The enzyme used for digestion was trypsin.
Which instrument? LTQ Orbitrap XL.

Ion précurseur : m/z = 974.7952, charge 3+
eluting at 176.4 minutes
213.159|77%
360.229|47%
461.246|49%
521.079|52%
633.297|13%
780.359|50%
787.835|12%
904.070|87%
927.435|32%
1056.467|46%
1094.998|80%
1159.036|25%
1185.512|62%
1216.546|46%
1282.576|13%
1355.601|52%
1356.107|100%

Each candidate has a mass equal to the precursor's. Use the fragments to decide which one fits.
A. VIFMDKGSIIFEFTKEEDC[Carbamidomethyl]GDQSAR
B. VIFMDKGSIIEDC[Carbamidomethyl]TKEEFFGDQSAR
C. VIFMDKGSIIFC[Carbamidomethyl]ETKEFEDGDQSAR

B
Matching the b and y ions to the spectrum gives 8 for A, 13 for B and 8 for C.

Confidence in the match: 99%
Assigned peaks: b2+ at 213.16 | b3+ at 360.23 | y4+ at 461.25 | y6+ at 633.30 | y7+ at 780.36 | y13++ at 787.84 | y23+++ at 904.07 | y8+ at 927.44 | y9+ at 1056.47 | y19++ at 1095.00 | y20++ at 1159.04 | y10+ at 1185.51 | y21++ at 1216.55 | y23++ at 1355.60 | y23++ iso1 at 1356.11